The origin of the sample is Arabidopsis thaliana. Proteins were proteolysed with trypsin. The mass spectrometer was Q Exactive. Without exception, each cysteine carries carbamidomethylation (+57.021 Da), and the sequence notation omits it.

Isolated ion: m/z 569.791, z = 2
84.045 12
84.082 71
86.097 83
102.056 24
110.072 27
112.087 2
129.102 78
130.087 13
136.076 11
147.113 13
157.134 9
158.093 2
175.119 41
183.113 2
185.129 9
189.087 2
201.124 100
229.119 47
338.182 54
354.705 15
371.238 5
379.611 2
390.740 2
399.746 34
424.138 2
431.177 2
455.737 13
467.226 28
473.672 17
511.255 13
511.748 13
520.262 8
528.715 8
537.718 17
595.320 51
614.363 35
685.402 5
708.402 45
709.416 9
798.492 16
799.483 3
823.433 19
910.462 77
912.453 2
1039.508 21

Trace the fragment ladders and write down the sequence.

The precursor sits at m/z 569.791 with charge 2+, so the neutral mass is 1137.567 Da.

Series: y; read from: C-terminus; start: water plus a proton (19.018):
y1 175.119: +156.101 = R
y2 338.182: +163.063 = Y
y3 467.226: +129.044 = E
y4 595.320: +128.094 = K
y5 708.402: +113.082 = L/I
y6 823.433: +115.031 = D
y7 910.462: +87.029 = S
y8 1039.508: +129.046 = E
Subtracting the last y ion from MH+: 99.07 = V

The b ladder begins at 1.007 (a proton) and is read from the N-terminus:
b2 229.119: +228.112 = a gap that fits D + L/I, or E + V, or M + P (order open)
b4 431.177: +202.058 = a gap that fits A + M, or D + S (order open)

The matching peptide is VESDIKEYR; 1137.567 Da is its calculated mass. Caveat: nothing in these steps tells L from I.

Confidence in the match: 0.99
Interpreted peaks: 201.124 (a2) | 86.097 (imm(L/I)) | 910.462 (y7) | 84.082 (imm(K-17)) | 338.182 (y2) | 595.320 (y4) | 229.119 (b2) | 708.402 (y5) | 175.119 (y1) | 467.226 (y3) | 102.056 (imm(E)) | 1039.508 (y8) | 823.433 (y6) | 354.705 (y5^2) | 455.737 (y7^2) | 511.255 (y8-18^2) | 511.748 (y8-17^2) | 84.045 (imm(E-18)) | 136.076 (imm(Y)) | 520.262 (y8^2) | 431.177 (b4) | 112.087 (imm(R-17)) | 158.093 (y1-17)